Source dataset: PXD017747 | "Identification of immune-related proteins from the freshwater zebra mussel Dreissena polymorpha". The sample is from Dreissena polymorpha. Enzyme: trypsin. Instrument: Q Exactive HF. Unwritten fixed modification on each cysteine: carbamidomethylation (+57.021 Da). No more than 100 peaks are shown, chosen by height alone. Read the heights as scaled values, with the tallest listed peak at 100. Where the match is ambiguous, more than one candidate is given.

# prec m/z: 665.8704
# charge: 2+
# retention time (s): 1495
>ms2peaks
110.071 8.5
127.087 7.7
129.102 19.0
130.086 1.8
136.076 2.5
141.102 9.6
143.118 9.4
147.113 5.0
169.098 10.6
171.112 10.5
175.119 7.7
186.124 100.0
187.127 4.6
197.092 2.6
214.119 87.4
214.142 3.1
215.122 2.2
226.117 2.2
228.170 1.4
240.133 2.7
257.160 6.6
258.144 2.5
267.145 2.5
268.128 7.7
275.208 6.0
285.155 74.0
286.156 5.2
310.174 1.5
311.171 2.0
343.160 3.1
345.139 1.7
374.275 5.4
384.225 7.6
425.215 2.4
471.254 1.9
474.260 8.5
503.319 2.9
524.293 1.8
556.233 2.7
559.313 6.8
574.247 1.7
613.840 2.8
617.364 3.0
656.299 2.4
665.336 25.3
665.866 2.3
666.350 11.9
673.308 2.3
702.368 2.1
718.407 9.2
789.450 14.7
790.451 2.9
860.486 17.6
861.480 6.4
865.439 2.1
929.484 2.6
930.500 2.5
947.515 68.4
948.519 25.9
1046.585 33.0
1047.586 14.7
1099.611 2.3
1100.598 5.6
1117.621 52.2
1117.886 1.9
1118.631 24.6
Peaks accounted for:
- y1 +K, 147.113
- y2 +K, 275.208
- y3 +V, 374.275
- y4 +E, 503.319
- y5 +N, 617.364
- y6 +T, 718.407
- y7 +A, 789.450
- y8 +A, 860.486
- y9 +S, 947.515
- y9²⁺, 474.260
- y10 +V, 1046.585
- y11 +A, 1117.621
- y11²⁺, 559.313
- b2 +NV, 214.119
- b3 +A, 285.155
- b4 +V, 384.225
- b5 +S, 471.254
- y1-H2O, 129.102
- y1-NH3, 130.086
- y9-NH3, 930.500
- y11-H2O, 1099.611
- y11-NH3, 1100.598
- b2-NH3, 197.092
- b3-H2O, 267.145
- b3-NH3, 268.128
- a2, 186.124
- a3, 257.160
- precursor²⁺, 665.866
- internal VA-CO, 143.118
- internal VA, 171.112
- internal VK, 228.170
- internal AVS-H2O, 240.133
- internal AVS, 258.144
- internal NEV, 343.160
- internal TNE, 345.139
- a2 M+1, 187.127
- b2 M+1, 215.122
- b3 M+1, 286.156
- y7 M+1, 790.451
- y9 M+1, 948.519
- y10 M+1, 1047.586
- y11 M+1, 1118.631
Top candidate: NVAVSAATNEVKK - 99%
Modifications: none
Precursor mass error: +0.8 ppm
Share of listed intensity explained: 84%
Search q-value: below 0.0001
Source protein: Uncharacterized protein (DPMN_145644, A0A9D4J1D9)
Species: Dreissena polymorpha
Measured neutral mass: 1329.726 Da
Residues whose order the peaks leave open: N1-V2